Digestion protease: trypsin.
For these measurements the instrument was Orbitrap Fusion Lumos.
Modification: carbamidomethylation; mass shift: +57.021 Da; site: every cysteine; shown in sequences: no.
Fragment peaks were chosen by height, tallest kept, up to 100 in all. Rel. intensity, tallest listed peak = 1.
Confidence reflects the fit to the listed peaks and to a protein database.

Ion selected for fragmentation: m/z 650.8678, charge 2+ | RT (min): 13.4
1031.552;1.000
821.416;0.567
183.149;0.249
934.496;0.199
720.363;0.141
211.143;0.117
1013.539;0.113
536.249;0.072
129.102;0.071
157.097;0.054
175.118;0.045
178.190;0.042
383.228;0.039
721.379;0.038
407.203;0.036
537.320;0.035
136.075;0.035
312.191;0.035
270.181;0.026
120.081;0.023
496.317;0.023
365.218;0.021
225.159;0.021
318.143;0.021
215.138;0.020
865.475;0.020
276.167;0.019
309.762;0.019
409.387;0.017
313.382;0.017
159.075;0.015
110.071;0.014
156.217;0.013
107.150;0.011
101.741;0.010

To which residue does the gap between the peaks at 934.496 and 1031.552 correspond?
A gap of 97.056 fits proline (P), residue mass 97.053.

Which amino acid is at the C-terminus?
Arginine (R).

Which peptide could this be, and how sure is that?
GVIPLTAIEMTR (0.99)

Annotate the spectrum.
129.102 a2, 157.097 b2, 175.118 y1, 183.149 internal-IP-CO, 211.143 internal-IP, 215.138 internal-LT, 270.181 b3, 276.167 y2, 312.191 internal-PLT, 383.228 internal-PLTA, 407.203 y3, 536.249 y4, 720.363 y6, 821.416 y7, 934.496 y8, 1013.539 y9-H2O, 1031.552 y9

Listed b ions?
b2 and b3.

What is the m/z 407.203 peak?
Ion: y3. m/z: 407.203. Corresponds to the last 3 residues (MTR), charge 1+.

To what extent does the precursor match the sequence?
The expected m/z is 650.8683, making the error -0.8 ppm.

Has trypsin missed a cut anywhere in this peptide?
No missed sites.